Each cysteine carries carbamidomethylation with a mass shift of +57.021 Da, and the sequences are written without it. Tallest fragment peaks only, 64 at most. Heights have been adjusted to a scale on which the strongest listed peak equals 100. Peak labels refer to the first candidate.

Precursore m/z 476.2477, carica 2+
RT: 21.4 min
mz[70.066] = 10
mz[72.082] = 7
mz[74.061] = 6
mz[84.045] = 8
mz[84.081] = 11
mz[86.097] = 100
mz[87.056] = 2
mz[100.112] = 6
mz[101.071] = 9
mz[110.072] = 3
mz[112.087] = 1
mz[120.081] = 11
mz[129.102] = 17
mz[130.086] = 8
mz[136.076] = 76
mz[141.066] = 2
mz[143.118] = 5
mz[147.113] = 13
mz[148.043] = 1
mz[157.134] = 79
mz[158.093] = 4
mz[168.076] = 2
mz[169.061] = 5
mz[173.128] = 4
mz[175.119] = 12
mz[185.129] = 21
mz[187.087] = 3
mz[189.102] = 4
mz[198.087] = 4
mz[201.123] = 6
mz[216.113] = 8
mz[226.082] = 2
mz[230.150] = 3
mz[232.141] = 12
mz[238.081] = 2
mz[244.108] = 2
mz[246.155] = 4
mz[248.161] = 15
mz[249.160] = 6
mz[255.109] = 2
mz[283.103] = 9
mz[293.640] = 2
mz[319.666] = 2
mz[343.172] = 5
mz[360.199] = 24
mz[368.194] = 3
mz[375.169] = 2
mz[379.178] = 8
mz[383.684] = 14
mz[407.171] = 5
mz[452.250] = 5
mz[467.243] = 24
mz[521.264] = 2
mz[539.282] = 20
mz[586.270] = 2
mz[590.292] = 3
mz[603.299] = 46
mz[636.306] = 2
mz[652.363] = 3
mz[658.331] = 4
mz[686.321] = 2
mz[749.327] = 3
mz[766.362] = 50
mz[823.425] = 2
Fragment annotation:
147.113 y1 +K
248.161 y2 +T
452.250 y4 +GF
539.282 y5 +S
652.363 y6 +L
823.425 y9 +GGG
129.102 y1-H2O
130.086 y1-NH3
230.150 y2-H2O
168.076 b2-H2O
169.061 b2-NH3
226.082 b3-NH3
283.103 b4-NH3
686.321 b8-H2O
101.071 a1
158.093 a2
467.243 precursor-H2O 2+
74.061 imm. T
84.045 imm. Q-NH3
84.081 imm. K-NH3
86.097 imm. L/I
120.081 imm. F
Top candidate: QGGGLSGFTK
Confidence: near certain, 99%
Modifications: none; Precursor error: -1.4 ppm; Intensity explained: 38%; Source protein: 1-deoxy-D-xylulose-5-phosphate synthase (dxs, B8GXC4); Species: Caulobacter vibrioides; Measured neutral mass: 950.481 Da

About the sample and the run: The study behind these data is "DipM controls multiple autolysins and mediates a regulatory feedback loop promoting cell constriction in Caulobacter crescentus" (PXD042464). The sample originates from Caulobacter vibrioides. The sample: strain: NA1000 derivative; material: cells; extract: anti-FLAG co-immunoprecipitation after formaldehyde crosslinking. Cleaved with trypsin. The peptide ions were fragmented by HCD; the mass spectrometer was Q Exactive Plus.